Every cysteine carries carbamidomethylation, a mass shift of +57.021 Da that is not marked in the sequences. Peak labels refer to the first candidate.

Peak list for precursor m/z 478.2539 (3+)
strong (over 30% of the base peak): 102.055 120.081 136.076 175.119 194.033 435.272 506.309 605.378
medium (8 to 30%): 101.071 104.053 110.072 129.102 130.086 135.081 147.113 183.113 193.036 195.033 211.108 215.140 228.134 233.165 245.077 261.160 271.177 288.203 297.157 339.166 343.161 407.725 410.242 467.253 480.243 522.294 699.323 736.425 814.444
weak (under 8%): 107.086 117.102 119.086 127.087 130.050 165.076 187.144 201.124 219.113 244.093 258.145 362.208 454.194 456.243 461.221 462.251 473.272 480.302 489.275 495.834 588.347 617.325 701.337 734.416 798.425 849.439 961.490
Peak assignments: 175.119 [y1], 288.203 [y2], 435.272 [y3], 849.439 [y7], 271.177 [y2-NH3], 102.055 [a1], 215.140 [a2], 343.161 [int. NLD], 120.081 [imm F]
Suggested sequence: ELINNLDADFLR
Posterior probability: 0.85
Mods: none
Calculated monoisotopic mass: 1431.7358 Da
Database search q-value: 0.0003
Source protein: S1 RNA-binding domain-containing protein 1 (Srbd1, Q497V5)
Position in protein: 246-257
Precursor neutral mass: 1431.740 Da
Stretches of unproven order: E1-N5, L6-D9

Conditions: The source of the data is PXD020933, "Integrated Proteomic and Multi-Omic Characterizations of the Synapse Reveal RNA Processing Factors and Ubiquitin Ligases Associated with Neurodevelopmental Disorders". The study covers Homo sapiens and Mus musculus. The sample: strain: hiPSC-derived induced neurons; material: induced neurons; time: 3 weeks; extract: postsynaptic density fraction. The enzyme used for digestion was trypsin. Recorded with HCD fragmentation (instrument: Q Exactive).